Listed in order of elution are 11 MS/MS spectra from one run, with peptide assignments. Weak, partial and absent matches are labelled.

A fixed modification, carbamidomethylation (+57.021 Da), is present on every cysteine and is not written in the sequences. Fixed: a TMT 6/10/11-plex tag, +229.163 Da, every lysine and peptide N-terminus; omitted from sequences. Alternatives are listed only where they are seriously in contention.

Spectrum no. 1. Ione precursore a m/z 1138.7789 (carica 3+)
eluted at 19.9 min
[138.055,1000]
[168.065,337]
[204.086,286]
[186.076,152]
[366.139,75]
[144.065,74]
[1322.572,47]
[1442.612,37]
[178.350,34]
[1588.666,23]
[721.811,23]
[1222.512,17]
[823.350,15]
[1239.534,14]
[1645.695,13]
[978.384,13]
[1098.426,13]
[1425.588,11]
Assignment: unknown

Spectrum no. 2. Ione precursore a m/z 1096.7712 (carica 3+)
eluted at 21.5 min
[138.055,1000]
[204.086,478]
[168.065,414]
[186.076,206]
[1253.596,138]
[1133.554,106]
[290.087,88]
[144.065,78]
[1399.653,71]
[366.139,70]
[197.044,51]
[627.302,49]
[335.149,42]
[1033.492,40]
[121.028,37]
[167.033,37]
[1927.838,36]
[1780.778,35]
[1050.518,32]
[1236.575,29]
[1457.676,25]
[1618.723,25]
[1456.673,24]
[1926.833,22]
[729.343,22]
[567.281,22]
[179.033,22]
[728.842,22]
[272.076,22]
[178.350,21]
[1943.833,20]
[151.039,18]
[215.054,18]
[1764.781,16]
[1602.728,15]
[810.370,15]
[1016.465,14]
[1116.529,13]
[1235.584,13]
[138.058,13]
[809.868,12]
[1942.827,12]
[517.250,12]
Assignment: none found

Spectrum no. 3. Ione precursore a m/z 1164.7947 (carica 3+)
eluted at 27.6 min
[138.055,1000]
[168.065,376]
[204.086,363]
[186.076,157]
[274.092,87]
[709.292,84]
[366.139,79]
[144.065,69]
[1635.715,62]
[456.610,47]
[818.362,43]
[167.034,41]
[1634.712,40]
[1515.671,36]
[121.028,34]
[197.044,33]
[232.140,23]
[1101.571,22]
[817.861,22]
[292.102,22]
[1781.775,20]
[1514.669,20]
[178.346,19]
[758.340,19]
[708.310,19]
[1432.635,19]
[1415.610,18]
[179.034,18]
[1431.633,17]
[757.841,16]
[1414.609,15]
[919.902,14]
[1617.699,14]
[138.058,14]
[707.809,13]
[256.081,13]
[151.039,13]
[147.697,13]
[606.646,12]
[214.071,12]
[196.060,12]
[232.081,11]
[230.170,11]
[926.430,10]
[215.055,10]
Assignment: NYTDCTSEGR, glycosylated (about 2061 Da of glycan, composition uncertain)
Conf.: very likely, 90%
Assigned peaks:
m/z 138.055: ox HexNAc fragment
m/z 168.065: ox HexNAc-2H2O
m/z 204.086: ox HexNAc
m/z 186.076: ox HexNAc-H2O
m/z 709.292: y6
m/z 366.139: ox HexHexNAc
m/z 144.065: ox HexNAc fragment
m/z 1635.715: Y1 isotope
m/z 818.362: Y1^2+ isotope
m/z 1634.712: Y1
m/z 232.140: y2
m/z 817.861: Y1^2+
m/z 1432.635: Y0 isotope
m/z 1431.633: Y0
m/z 230.170: whole tag

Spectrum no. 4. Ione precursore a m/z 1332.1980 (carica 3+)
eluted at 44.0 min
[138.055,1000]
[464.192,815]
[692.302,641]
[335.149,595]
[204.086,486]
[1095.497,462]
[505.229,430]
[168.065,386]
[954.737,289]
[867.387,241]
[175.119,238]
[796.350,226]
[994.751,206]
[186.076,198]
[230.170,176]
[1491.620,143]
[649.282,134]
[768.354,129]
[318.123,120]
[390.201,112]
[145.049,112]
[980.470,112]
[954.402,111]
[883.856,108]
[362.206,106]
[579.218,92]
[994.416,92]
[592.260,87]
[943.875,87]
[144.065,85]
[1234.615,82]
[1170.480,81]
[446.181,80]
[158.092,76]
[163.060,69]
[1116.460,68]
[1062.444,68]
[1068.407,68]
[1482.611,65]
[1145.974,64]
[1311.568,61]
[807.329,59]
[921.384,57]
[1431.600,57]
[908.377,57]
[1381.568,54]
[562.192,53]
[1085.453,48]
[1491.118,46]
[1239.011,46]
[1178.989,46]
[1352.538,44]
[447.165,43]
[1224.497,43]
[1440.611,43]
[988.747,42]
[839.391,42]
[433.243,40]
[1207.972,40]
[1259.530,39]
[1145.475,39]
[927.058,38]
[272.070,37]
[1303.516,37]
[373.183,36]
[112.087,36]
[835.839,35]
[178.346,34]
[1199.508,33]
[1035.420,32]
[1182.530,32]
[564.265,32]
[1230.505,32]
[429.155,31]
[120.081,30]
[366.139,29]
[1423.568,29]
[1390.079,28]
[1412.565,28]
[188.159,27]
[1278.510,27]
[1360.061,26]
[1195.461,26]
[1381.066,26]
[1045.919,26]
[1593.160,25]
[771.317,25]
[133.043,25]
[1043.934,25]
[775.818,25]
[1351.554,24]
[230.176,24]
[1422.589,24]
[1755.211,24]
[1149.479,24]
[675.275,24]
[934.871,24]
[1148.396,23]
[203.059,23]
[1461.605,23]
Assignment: no reliable match

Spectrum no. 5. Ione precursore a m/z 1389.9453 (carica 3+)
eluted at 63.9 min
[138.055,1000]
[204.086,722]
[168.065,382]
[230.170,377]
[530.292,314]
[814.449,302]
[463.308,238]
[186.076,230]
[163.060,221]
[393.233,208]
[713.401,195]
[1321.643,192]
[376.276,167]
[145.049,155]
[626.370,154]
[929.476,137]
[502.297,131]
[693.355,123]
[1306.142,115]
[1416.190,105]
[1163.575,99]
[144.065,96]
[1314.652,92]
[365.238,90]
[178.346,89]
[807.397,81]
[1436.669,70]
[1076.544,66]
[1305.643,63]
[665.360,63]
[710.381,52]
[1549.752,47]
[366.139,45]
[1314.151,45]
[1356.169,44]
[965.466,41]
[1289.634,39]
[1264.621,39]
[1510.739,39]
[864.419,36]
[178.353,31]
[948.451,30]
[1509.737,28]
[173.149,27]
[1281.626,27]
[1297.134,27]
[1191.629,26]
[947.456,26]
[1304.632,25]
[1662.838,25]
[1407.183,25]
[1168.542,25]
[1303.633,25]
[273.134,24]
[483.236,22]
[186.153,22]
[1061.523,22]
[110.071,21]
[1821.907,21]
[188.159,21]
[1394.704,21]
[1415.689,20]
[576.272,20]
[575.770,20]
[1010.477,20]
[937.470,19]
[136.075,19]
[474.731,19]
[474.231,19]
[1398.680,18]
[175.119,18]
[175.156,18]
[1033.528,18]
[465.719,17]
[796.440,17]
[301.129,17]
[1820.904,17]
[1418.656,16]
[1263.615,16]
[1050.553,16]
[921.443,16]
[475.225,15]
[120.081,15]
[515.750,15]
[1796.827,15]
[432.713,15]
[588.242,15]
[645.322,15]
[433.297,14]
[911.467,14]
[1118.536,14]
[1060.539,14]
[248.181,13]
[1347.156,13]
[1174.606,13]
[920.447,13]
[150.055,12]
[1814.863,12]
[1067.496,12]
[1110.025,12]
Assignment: YHYN(HexNAc2Hex7)GTLLDGTSFDTSYSK
Conf.: very likely, 90%
Monoisotopic mass: 4166.8242 Da; From protein: Peptidyl-prolyl cis-trans isomerase FKBP10 (FKBP10, Q96AY3); Location: 179-197
Assigned peaks:
m/z 138.055: ox HexNAc fragment
m/z 204.086: ox HexNAc
m/z 168.065: ox HexNAc-2H2O
m/z 230.170: whole tag
m/z 530.292: b2
m/z 814.449: y5
m/z 463.308: y2
m/z 186.076: ox HexNAc-H2O
m/z 393.233: b1
m/z 713.401: y4
m/z 1321.643: y10
m/z 376.276: y1
m/z 626.370: y3
m/z 929.476: y6
m/z 502.297: a2
m/z 693.355: b3
m/z 1163.575: y8
m/z 144.065: ox HexNAc fragment
m/z 1314.652: Y0^2+ isotope
m/z 365.238: a1
m/z 807.397: b4
m/z 1436.669: y11
m/z 1076.544: y7
m/z 665.360: a3
m/z 1549.752: y12
m/z 366.139: ox HexHexNAc
m/z 1314.151: Y0^2+
m/z 965.466: b6
m/z 1289.634: b9-17
m/z 1264.621: y9
m/z 864.419: b5
m/z 948.451: b6-18 isotope
m/z 1191.629: b8
m/z 947.456: b6-18
m/z 1304.632: y10-18 isotope
m/z 1662.838: y13
m/z 1303.633: y10-18
m/z 273.134: int(HY-28)
m/z 483.236: b6^2+
m/z 1061.523: b7-17
m/z 110.071: H immonium
m/z 1821.907: y15 isotope
m/z 1415.689: Y1^2+
m/z 937.470: a6
m/z 136.075: Y immonium
m/z 474.731: b6-18^2+ isotope
m/z 474.231: b6-18^2+
m/z 796.440: y5-18
m/z 301.129: int(HY)
m/z 1820.904: y15
m/z 1418.656: y11-18
m/z 120.081: F immonium
m/z 1796.827: b14-17
m/z 432.713: b5^2+
m/z 645.322: b9-17^2+
m/z 911.467: y6-18
m/z 1060.539: b7-18
m/z 1174.606: b8-17

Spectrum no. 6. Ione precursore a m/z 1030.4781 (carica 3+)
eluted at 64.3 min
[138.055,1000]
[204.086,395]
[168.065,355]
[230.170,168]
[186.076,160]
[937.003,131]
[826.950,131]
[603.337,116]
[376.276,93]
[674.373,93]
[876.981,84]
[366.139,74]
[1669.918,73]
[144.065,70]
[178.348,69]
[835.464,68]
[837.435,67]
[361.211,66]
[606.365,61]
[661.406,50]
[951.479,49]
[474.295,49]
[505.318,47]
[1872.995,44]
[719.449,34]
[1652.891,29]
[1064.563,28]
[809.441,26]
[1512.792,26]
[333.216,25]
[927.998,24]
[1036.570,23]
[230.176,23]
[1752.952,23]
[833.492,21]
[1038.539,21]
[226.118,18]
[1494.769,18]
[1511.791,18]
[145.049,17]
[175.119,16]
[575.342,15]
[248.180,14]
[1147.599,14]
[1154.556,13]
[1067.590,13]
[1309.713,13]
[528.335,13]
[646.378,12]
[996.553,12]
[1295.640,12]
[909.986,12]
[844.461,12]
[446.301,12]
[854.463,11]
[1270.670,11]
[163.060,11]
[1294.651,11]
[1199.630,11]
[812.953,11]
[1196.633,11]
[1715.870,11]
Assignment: MLEAYN(HexNAc3Hex5)LTEK
Conf.: very likely, 90%
Monoisotopic mass: 3088.4185 Da
Assigned peaks:
m/z 138.055: ox HexNAc fragment
m/z 204.086: ox HexNAc
m/z 168.065: ox HexNAc-2H2O
m/z 230.170: whole tag
m/z 186.076: ox HexNAc-H2O
m/z 937.003: Y1^2+
m/z 603.337: b3
m/z 376.276: y1
m/z 674.373: b4
m/z 366.139: ox HexHexNAc
m/z 1669.918: Y0
m/z 144.065: ox HexNAc fragment
m/z 835.464: Y0^2+
m/z 837.435: b5
m/z 361.211: b1
m/z 606.365: y3
m/z 951.479: b6
m/z 474.295: b2
m/z 505.318: y2
m/z 1872.995: Y1
m/z 719.449: y4
m/z 1064.563: b7
m/z 809.441: a5
m/z 333.216: a1
m/z 1036.570: a7
m/z 833.492: y5
m/z 1038.539: Y2^2+
m/z 575.342: a3
m/z 1147.599: b8-18
m/z 1067.590: y7
m/z 1309.713: y9
m/z 646.378: a4
m/z 996.553: y6
m/z 446.301: a2
m/z 1294.651: b9
m/z 1196.633: y8

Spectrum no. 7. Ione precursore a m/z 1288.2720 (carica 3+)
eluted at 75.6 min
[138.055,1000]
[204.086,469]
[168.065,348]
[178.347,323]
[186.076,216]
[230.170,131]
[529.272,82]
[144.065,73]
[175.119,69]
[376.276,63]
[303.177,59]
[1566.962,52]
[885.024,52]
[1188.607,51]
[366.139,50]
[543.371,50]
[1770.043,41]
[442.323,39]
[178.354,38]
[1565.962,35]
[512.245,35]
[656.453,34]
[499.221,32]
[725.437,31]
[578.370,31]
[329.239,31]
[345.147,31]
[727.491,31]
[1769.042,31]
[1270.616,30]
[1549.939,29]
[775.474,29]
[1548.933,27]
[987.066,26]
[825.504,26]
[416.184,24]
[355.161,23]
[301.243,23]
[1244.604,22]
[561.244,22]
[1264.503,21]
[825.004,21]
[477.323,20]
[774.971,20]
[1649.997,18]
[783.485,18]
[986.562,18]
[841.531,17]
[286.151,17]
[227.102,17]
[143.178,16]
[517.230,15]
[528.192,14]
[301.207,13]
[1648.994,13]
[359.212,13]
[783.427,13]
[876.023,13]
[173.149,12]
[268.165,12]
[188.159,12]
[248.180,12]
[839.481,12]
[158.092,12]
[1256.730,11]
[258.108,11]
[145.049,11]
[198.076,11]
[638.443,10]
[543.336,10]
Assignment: VLTLANFTTK carrying about 2296 Da of N-glycan of unsettled composition, taking the precursor as the M+1 isotope peak
Conf.: very likely, 90%
Assigned peaks:
m/z 138.055: ox HexNAc fragment
m/z 204.086: ox HexNAc
m/z 168.065: ox HexNAc-2H2O
m/z 186.076: ox HexNAc-H2O
m/z 230.170: whole tag
m/z 144.065: ox HexNAc fragment
m/z 376.276: y1
m/z 1566.962: Y0 isotope
m/z 885.024: Y1^2+
m/z 366.139: ox HexHexNAc
m/z 543.371: b3
m/z 1770.043: Y1 isotope
m/z 442.323: b2
m/z 1565.962: Y0
m/z 656.453: b4
m/z 725.437: y4
m/z 578.370: y3
m/z 329.239: b1
m/z 727.491: b5
m/z 1769.042: Y1
m/z 987.066: Y2^2+ isotope
m/z 301.243: a1
m/z 477.323: y2
m/z 783.485: Y0^2+
m/z 986.562: Y2^2+
m/z 841.531: b6
m/z 528.192: ox Hex2HexNAc
m/z 839.481: y5
m/z 638.443: b4-18

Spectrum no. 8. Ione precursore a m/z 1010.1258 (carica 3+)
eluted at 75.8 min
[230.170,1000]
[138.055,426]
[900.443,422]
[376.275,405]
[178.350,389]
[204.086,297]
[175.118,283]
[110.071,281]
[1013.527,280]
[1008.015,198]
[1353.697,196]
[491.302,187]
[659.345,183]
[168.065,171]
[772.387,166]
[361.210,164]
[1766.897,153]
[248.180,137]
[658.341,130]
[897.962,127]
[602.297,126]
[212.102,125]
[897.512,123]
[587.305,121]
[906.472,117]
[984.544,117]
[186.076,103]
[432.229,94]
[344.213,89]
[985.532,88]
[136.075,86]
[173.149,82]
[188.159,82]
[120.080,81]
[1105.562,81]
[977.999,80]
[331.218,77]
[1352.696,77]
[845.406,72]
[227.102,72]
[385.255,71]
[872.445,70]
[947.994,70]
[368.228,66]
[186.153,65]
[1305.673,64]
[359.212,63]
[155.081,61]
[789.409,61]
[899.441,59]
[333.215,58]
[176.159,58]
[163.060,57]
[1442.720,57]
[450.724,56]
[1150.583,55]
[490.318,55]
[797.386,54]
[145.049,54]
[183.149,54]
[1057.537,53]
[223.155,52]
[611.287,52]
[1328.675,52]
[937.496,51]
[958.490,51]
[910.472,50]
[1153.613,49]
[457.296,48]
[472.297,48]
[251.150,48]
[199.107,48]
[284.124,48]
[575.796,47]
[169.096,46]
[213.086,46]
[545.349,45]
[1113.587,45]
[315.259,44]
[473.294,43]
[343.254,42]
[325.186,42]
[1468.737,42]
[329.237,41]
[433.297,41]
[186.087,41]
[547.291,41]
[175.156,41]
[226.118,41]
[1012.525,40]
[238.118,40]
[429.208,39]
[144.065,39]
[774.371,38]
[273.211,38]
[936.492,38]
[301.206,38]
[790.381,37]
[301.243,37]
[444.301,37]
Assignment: N(HexNAc2Hex5)YSIFLADINQER
Conf.: very likely, 90%
Monoisotopic mass: 3027.3645 Da; From protein: Palmitoyl-protein thioesterase 1 (Ppt1, O88531); Location: 197-209
Assigned peaks:
m/z 230.170: whole tag
m/z 138.055: ox HexNAc fragment
m/z 204.086: ox HexNAc
m/z 175.118: y1
m/z 1008.015: Y1^2+
m/z 659.345: y5
m/z 168.065: ox HexNAc-2H2O
m/z 906.472: Y0^2+
m/z 186.076: ox HexNAc-H2O
m/z 344.213: b1
m/z 136.075: Y immonium
m/z 120.080: F immonium
m/z 1105.562: y9
m/z 845.406: y7
m/z 1305.673: y11
m/z 958.490: y8
m/z 1153.613: b8
m/z 1468.737: y12
m/z 144.065: ox HexNAc fragment
m/z 774.371: y6

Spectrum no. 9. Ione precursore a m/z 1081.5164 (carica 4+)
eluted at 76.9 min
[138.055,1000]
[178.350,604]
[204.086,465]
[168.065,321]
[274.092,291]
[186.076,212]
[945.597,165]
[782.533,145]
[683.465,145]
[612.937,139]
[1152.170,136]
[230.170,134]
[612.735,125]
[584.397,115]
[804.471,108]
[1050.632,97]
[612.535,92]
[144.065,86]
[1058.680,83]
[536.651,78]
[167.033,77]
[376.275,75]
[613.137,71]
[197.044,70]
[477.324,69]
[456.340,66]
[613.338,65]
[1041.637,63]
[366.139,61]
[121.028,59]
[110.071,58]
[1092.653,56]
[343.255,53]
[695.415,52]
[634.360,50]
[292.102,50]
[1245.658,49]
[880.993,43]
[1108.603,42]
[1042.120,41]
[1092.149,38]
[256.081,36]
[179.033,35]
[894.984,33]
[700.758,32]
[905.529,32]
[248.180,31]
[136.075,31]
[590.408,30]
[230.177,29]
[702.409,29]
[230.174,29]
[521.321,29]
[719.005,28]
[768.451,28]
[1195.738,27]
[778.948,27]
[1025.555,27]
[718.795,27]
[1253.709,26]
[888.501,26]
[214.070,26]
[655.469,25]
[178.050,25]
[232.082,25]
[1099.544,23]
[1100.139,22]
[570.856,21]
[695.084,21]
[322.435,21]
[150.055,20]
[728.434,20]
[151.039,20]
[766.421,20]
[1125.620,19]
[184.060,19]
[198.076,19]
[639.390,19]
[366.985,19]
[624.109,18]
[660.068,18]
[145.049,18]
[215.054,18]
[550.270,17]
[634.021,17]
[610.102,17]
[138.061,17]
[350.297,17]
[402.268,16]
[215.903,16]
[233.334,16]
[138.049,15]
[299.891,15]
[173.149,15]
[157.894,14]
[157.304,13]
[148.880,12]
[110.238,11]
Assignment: LLQVVYLHSNNITK plus an N-glycan near 2223 Da; its composition is open
Conf.: very likely, 90%
Assigned peaks:
m/z 138.055: ox HexNAc fragment
m/z 204.086: ox HexNAc
m/z 168.065: ox HexNAc-2H2O
m/z 186.076: ox HexNAc-H2O
m/z 945.597: b6
m/z 782.533: b5
m/z 683.465: b4
m/z 1152.170: Y1^2+
m/z 230.170: whole tag
m/z 584.397: b3
m/z 1050.632: Y0^2+
m/z 144.065: ox HexNAc fragment
m/z 1058.680: b7
m/z 376.275: y1
m/z 477.324: y2
m/z 456.340: b2
m/z 366.139: ox HexHexNAc
m/z 110.071: H immonium
m/z 343.255: b1
m/z 700.758: Y0^3+
m/z 905.529: y6
m/z 136.075: Y immonium
m/z 590.408: y3
m/z 768.451: Y1^3+
m/z 1195.738: b8
m/z 1025.555: y7-17
m/z 1253.709: Y2^2+
m/z 888.501: y6-17
m/z 655.469: a4

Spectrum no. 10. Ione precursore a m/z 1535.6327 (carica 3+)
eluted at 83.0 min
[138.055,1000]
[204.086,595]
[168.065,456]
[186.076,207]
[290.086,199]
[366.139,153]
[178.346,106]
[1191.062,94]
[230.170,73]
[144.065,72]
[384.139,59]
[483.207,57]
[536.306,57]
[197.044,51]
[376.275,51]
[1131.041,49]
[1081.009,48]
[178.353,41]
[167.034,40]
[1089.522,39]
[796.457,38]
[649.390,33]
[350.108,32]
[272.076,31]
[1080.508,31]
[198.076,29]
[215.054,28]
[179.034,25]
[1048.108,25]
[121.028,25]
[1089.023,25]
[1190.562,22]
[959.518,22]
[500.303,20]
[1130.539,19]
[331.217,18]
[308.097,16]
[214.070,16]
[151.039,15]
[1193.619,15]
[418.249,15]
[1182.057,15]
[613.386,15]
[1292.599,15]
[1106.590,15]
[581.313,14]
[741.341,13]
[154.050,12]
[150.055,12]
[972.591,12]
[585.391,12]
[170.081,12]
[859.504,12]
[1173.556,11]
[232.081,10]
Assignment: TSYCNESFYFLCK plus an N-glycan near 2426 Da; its composition is open, taking the precursor as the M+2 isotope peak
Conf.: very likely, 90%
Assigned peaks:
m/z 138.055: ox HexNAc fragment
m/z 204.086: ox HexNAc
m/z 168.065: ox HexNAc-2H2O
m/z 186.076: ox HexNAc-H2O
m/z 366.139: ox HexHexNAc
m/z 230.170: whole tag
m/z 144.065: ox HexNAc fragment
m/z 536.306: y2
m/z 376.275: y1
m/z 1089.522: Y0^2+ isotope
m/z 796.457: y4
m/z 649.390: y3
m/z 1089.023: Y0^2+
m/z 1190.562: Y1^2+
m/z 959.518: y5
m/z 331.217: b1
m/z 1193.619: y7
m/z 418.249: b2
m/z 1106.590: y6
m/z 581.313: b3
m/z 741.341: b4

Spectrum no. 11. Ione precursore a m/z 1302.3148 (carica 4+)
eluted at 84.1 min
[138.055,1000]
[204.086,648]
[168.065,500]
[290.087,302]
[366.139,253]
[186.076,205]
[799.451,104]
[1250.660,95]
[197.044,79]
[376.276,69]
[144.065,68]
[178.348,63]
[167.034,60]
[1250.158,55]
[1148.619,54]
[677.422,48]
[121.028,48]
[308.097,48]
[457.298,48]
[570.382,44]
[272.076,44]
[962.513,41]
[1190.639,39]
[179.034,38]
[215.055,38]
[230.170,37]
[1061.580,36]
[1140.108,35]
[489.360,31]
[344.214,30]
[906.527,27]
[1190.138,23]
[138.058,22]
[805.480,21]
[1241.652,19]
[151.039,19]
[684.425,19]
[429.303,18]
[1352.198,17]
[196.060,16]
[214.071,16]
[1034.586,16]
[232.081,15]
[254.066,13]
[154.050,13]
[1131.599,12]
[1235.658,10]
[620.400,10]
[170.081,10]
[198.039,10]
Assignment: no peptide assigned

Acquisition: The study's record names Homo sapiens and Mus musculus. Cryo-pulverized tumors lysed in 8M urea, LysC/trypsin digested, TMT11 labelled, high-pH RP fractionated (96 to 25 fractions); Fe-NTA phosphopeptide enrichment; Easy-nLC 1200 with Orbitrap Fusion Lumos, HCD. Conditions of this sample: material: patient-derived xenograft tumor; clinical group: ER-positive breast cancer; fraction: 04. The proteins had been digested by trypsin. Fragmentation = HCD.